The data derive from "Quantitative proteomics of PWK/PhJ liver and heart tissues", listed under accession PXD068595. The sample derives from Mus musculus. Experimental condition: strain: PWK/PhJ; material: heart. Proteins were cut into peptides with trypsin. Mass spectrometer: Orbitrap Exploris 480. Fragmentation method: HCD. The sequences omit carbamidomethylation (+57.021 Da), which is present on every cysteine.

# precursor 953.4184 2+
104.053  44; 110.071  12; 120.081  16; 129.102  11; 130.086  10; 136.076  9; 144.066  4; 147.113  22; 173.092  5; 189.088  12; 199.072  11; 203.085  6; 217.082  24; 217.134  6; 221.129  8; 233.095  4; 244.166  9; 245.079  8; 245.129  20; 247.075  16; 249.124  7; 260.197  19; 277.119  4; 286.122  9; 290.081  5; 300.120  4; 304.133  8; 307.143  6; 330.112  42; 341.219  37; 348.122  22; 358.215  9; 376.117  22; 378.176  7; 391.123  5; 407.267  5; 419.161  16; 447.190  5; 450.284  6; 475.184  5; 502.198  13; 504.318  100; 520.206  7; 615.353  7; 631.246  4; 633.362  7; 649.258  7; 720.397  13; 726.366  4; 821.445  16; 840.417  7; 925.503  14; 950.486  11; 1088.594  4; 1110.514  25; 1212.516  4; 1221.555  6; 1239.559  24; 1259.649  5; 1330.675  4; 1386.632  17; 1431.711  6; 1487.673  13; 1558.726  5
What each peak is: y1 +K at 147.113; y2 +I at 260.197; y3 +F at 407.267; y4 +P at 504.318; y5 +E at 633.362; y6 +S at 720.397; y7 +T at 821.445; y8 +E at 950.486; y9 +C at 1110.514; y10 +E at 1239.559; y11 +F at 1386.632; y12 +T at 1487.673; y13 +A at 1558.726; b2 +DT at 217.082; b3 +M at 348.122; b4 +A at 419.161; b5 +T at 520.206; y1-H2O at 129.102; y1-NH3 at 130.086; y5-H2O at 615.353; y10-H2O at 1221.555; b2-H2O at 199.072; b3-H2O at 330.112; b5-H2O at 502.198; b6-H2O at 649.258; a2 at 189.088; internal AT at 173.092; internal MA at 203.085; internal PF-CO at 217.134; internal TF-CO at 221.129; internal TM at 233.095; internal PF at 245.129; internal TF at 249.124; internal FE at 277.119; internal TMA-H2O at 286.122; internal EC at 290.081; internal TMA at 304.133; internal PFI at 358.215; Imm-M at 104.053; Imm-F at 120.081
Top hit: DTMATFECETSEPFIK
Confidence: 99%
Modifications: only the fixed ones; Chemical formula: C82H124N18O30S2; Explained intensity: 75%; Organism: Mus musculus; Precursor neutral mass: 1904.822 Da